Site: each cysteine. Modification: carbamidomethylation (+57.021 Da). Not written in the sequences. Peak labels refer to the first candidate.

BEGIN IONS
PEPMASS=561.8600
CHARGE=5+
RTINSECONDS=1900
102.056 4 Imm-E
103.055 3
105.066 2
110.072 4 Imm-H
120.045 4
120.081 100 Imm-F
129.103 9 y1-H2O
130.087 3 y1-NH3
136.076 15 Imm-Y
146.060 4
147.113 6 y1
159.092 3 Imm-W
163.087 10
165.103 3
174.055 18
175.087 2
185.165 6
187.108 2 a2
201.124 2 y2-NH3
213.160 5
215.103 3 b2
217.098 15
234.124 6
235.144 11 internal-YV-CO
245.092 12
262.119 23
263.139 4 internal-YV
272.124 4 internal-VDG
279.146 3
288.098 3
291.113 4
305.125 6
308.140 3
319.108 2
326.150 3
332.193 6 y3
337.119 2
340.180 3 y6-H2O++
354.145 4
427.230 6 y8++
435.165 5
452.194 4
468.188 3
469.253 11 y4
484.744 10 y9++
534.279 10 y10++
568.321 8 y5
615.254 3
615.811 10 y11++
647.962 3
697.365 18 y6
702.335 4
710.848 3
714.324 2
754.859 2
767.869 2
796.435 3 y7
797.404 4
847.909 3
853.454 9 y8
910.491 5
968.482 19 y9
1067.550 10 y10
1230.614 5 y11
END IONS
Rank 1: DVSQEDPEVQFN[+0.9840]WYVDGVEVHNAK, 35%; else DVSQEDPEVQ[+0.9840]FNWYVDGVEVHNAK, 25%; else DVSQ[+0.9840]EDPEVQFNWYVDGVEVHNAK, 25%; else DVSQEDPEVQFNWYVDGVEVHNAK via the M+1 peak, 5%
Protein: Immunoglobulin heavy constant gamma 4 (IGHG4, P01861)
Position in protein: 145-168

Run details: Sample organism: Homo sapiens. Sample conditions: material: blood plasma; clinical group: obesity; extract: undepleted plasma digest. For these spectra the fragmentation method was HCD.